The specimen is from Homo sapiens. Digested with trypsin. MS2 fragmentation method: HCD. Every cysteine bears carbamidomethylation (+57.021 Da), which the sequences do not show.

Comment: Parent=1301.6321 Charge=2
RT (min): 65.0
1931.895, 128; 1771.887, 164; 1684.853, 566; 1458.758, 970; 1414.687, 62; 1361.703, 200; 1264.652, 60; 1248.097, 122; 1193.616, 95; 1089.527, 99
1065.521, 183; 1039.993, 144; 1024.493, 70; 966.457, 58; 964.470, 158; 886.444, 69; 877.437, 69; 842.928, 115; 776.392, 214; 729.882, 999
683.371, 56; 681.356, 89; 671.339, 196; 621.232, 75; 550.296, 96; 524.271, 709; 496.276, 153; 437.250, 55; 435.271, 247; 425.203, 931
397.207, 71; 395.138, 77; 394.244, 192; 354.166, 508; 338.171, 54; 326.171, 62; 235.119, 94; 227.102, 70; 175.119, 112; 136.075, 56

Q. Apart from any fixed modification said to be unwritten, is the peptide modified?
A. Yes. Modification entry: cyclisation to pyroglutamate on the N-terminus.

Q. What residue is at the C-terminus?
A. Arginine, symbol R.

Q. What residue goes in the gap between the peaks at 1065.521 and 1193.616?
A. Delta = 128.095; match: lysine (K) (residue mass 128.095).

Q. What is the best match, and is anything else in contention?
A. (-17.03)-QELAVFCSPEPPAKTSTPEDFIR
How sure: near certain, 99%
Other contenders: n/a

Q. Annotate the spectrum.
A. 175.119 (y(1)); 227.102 (internal PE); 326.171 (a(3)); 354.166 (b(3)); 394.244 (internal PPAK); 395.138 (internal FCS); 397.207 (a(4)); 425.203 (b(4)); 435.271 (y(3)); 496.276 (a(5)); 524.271 (b(5)); 550.296 (y(4)); 671.339 (b(6)); 681.356 (y(12)++); 729.882 (y(13)++); 776.392 (y(6)); 842.928 (y(15)++); 877.437 (y(7)); 886.444 (y(16)++); 964.470 (y(8)); 966.457 (y(17)++); 1039.993 (y(18)++); 1065.521 (y(9)); 1089.527 (y(19)++); 1193.616 (y(10)); 1264.652 (y(11)); 1361.703 (y(12)); 1458.758 (y(13)); 1684.853 (y(15)); 1771.887 (y(16))

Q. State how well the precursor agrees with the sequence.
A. With a calculated m/z of 1301.6283, the error comes to +2.9 ppm.

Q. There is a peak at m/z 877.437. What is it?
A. m/z 877.437 = y(7); the last 7 residues (TPEDFIR), charge 1+.

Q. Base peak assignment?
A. The peak at m/z 729.882 comes from y(13)++, that is, the last 13 residues (PPAKTSTPEDFIR), charge 2+.